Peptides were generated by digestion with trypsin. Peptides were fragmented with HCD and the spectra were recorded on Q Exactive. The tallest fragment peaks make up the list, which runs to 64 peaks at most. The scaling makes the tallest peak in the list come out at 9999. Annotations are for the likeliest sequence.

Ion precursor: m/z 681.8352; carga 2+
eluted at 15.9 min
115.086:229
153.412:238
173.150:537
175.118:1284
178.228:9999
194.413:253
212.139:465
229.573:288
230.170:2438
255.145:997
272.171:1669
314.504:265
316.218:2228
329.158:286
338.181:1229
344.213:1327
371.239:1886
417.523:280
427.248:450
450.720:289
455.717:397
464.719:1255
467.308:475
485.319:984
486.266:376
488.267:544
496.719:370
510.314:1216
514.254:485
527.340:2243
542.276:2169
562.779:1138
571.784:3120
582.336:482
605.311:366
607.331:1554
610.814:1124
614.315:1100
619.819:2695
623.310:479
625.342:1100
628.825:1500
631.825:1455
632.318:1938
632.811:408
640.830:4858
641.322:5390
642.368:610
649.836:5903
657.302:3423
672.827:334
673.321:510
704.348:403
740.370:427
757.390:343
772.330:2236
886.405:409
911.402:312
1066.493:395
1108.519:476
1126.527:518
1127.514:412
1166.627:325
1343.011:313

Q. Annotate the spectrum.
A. {"y1": 175.118, "y2": 272.171, "y3": 371.239, "y4": 527.340, "y5": 642.368, "y6": 757.390, "b1": 344.213, "b6²⁺": 496.719, "y2-NH3": 255.145, "y4-NH3": 510.314, "y5-NH3": 625.342, "y6-NH3": 740.370, "b2-CH4SO": 427.248, "b3-CH4SO": 542.276, "b4-CH4SO": 657.302, "b5-CH4SO": 772.330, "a1": 316.218, "parent-CH4SO²⁺": 649.836, "parent-H2O²⁺": 672.827, "parent-NH3²⁺": 673.321, "intact tag": 230.170}

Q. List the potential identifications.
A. (tmt)-NM(ox)DDDRVPR
Est. probability: 0.99

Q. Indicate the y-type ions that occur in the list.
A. y1, y2, y3, y4, y5 and y6.

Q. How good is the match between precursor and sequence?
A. Against the calculated m/z of 681.8353, the error is -0.2 ppm.

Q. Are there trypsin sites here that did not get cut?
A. Number missed: 1, directly after R6.

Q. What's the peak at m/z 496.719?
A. It is b6²⁺ at m/z 496.719: the first 6 residues (NMDDDR), charge 2+.